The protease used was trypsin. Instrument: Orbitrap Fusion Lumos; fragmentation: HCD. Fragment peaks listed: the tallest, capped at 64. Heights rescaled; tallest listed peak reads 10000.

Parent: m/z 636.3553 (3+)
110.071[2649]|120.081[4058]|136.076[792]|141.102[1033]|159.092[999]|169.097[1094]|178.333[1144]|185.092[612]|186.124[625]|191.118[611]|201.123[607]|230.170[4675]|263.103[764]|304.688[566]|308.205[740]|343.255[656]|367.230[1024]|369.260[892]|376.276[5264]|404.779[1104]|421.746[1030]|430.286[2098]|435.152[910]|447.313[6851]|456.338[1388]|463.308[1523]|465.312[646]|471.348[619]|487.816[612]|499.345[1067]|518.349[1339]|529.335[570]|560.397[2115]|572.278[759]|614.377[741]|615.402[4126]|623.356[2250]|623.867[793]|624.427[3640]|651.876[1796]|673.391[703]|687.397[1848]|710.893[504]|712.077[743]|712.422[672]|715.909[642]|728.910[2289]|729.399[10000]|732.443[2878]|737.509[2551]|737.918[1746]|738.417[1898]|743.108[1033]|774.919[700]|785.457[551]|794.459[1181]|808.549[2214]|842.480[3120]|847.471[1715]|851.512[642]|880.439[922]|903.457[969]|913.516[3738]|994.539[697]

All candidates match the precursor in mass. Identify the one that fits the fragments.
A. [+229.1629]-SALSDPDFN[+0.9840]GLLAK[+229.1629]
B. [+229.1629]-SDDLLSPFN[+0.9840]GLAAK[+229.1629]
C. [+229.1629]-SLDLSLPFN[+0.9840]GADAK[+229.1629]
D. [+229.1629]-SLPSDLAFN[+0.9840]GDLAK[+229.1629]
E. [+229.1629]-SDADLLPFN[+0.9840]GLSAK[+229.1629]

The peptide is [+229.1629]-SLPSDLAFN[+0.9840]GDLAK[+229.1629] (D).

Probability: 0.99
Fragment matches:
| m/z | ion |
|---|---|
| 376.276 | y1 |
| 447.313 | y2 |
| 560.397 | y3 |
| 732.443 | y5 |
| 847.471 | y6 |
| 994.539 | y7 |
| 430.286 | b2 |
| 614.377 | b4 |
| 729.399 | b5 |
| 842.480 | b6 |
| 913.516 | b7 |
| 499.345 | a3 |
| 185.092 | internal-PS |
| 263.103 | internal-FN[+0.9840] |
| 435.152 | internal-FN[+0.9840]GD |
| 120.081 | immonium F |
| 230.170 | tag ion |